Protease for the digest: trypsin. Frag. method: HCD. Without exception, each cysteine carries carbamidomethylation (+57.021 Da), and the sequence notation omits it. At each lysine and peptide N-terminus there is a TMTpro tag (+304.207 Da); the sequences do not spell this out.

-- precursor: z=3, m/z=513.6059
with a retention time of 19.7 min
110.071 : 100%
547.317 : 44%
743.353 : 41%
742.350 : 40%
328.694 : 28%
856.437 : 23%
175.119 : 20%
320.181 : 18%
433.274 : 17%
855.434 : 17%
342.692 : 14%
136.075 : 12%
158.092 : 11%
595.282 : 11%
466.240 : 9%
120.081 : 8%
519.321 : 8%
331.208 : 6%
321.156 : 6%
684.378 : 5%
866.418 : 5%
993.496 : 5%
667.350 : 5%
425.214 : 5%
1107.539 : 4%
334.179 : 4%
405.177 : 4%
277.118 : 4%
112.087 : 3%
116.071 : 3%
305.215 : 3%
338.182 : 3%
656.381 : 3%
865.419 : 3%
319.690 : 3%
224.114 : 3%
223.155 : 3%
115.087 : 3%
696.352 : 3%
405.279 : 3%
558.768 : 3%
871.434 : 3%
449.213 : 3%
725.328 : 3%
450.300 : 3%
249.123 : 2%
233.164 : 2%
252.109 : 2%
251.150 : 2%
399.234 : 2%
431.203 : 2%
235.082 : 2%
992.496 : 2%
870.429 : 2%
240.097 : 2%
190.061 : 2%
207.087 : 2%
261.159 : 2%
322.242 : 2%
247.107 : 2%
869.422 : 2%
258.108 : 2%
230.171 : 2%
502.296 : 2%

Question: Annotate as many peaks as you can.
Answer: 175.119 y1+ +R, 338.182 y2+ +Y, 466.240 y3+ +Q, 595.282 y4+ +E, 742.350 y5+ +F, 855.434 y6+ +L, 992.496 y7+ +H, 433.274 b1+ +Q, 547.317 b2+ +N, 684.378 b3+ +H, 342.692 b3++, 399.234 b4++ +L, 158.092 y1-NH3+, 321.156 y2-NH3+, 449.213 y3-NH3+, 725.328 y5-NH3+, 667.350 b3-NH3+, 334.179 b3-NH3++, 405.279 a1+, 519.321 a2+, 656.381 a3+, 223.155 internal-HL-CO, 224.114 internal-NH-CO, 233.164 internal-LF-CO, 240.097 internal-EQ-H2O, 249.123 internal-FE-CO, 251.150 internal-HL, 252.109 internal-NH, 258.108 internal-EQ, 261.159 internal-LF, 277.118 internal-FE, 405.177 internal-FEQ, 110.071 immonium H, 112.087 immonium R-NH3, 120.081 immonium F, 136.075 immonium Y, 305.215 cleaved tag

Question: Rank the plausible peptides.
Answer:
1. QNHLFEQYR (prob. 99%)

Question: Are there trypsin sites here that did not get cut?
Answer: No, none.

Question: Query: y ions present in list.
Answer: y1, y2, y3, y4, y5, y6 and y7.

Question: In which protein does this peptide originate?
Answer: Cysteine--tRNA ligase, cytoplasmic (CARS1, P49589), residues 108 to 116.

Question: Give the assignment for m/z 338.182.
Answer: The identity of the m/z 338.182 peak is y2+: the last 2 residues (YR), charge 1+.